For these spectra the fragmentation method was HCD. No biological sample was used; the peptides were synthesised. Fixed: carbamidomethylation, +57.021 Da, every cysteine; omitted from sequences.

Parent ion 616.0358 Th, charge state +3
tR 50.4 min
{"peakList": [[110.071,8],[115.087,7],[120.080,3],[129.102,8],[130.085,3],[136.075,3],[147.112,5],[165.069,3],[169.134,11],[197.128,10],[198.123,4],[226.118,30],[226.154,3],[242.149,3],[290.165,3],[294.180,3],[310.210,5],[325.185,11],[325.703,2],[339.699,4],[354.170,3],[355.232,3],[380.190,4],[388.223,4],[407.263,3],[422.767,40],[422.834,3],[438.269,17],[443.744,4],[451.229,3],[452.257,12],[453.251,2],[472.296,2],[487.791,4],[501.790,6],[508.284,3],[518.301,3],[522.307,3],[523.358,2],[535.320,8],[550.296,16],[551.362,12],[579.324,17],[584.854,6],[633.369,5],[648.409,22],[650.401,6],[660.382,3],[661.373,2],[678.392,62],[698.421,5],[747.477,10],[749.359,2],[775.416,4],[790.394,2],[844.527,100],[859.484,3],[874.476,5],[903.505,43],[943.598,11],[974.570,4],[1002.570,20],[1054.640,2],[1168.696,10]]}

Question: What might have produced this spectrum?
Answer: KPPGQAVPQVPVIQLFK
Confidence: 99%

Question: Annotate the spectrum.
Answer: [(147.112, "y1+"), (294.180, "y2+"), (407.263, "y3+"), (535.320, "y4+"), (648.409, "y5+"), (747.477, "y6+"), (844.527, "y7+"), (422.767, "y7++"), (943.598, "y8+"), (472.296, "y8++"), (1168.696, "y10+"), (584.854, "y10++"), (226.154, "b2+"), (508.284, "b5+"), (579.324, "b6+"), (290.165, "b6++"), (678.392, "b7+"), (339.699, "b7++"), (388.223, "b8++"), (903.505, "b9+"), (452.257, "b9++"), (1002.570, "b10+"), (501.790, "b10++"), (129.102, "y1-H2O+"), (130.085, "y1-NH3+"), (518.301, "y4-NH3+"), (1054.640, "y9-NH3+"), (660.382, "b7-H2O+"), (661.373, "b7-NH3+"), (443.744, "b9-NH3++"), (650.401, "a7+"), (974.570, "a10+"), (169.134, "int. VP-CO"), (197.128, "int. VP"), (198.123, "int. PQ-CO"), (226.118, "int. PQ"), (242.149, "int. IQ"), (310.210, "int. PVI"), (325.185, "int. VPQ"), (355.232, "int. IQL"), (380.190, "int. PPGQ"), (438.269, "int. PVIQ"), (451.229, "int. PPGQA"), (550.296, "int. PPGQAV"), (698.421, "int. PVIQLF"), (120.080, "immonium F")]

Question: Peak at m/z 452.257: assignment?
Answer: The ion observed at m/z 452.257 is b9++. It represents the first 9 residues (KPPGQAVPQ), charge 2+.

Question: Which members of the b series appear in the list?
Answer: b2, b5, b6, b7, b8, b9 and b10.